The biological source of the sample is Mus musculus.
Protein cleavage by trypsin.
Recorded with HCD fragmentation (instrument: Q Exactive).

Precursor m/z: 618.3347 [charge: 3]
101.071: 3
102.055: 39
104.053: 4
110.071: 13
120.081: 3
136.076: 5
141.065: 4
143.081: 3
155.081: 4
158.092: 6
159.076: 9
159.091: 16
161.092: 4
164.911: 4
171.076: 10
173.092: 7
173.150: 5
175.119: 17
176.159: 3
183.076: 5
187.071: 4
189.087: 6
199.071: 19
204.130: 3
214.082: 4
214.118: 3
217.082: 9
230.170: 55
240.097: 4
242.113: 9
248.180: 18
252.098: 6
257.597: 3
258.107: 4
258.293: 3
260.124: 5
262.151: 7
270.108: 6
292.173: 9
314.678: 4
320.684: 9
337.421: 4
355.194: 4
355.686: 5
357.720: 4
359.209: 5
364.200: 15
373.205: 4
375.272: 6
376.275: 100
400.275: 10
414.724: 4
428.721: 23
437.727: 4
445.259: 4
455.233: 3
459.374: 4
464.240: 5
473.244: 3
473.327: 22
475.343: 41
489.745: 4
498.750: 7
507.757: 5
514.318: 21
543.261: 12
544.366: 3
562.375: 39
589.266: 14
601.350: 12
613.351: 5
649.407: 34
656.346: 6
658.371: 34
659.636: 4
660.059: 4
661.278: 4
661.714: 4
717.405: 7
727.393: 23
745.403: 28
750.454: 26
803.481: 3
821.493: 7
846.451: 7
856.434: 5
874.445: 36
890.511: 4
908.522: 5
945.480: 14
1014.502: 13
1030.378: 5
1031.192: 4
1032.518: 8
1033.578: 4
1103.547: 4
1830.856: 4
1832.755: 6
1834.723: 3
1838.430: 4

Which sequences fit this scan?
1) [TMT6plex]-GLNSGSEASATSSVK[TMT6plex], probability 90%

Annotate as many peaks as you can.
- 102.055: immonium E
- 141.065: int AS-18
- 155.081: int AT-18
- 159.076: int AS
- 161.092: int TS-28
- 171.076: int TS-18
- 173.092: int AT
- 189.087: int TS
- 199.071: int SE-18
- 217.082: int SE
- 230.170: tag ion
- 242.113: int SAT-18
- 260.124: int SAT
- 376.275: y1
- 400.275: b2
- 475.343: y2
- 514.318: b3
- 544.366: y3-18
- 562.375: y3
- 601.350: b4
- 649.407: y4
- 658.371: b5
- 717.405: a6
- 727.393: b6-18
- 745.403: b6
- 750.454: y5
- 803.481: y6-18
- 821.493: y6
- 846.451: a7
- 856.434: b7-18
- 874.445: b7
- 890.511: y7-18
- 908.522: y7
- 945.480: b8
- 1014.502: b9-18
- 1032.518: b9
- 1103.547: b10

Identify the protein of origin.
Anillin (Anln, Q8K298), residues 128 to 142.

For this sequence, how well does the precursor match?
Taking 618.3387 as the calculated m/z, the error equals -6.5 ppm.

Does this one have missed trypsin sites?
Count: 0.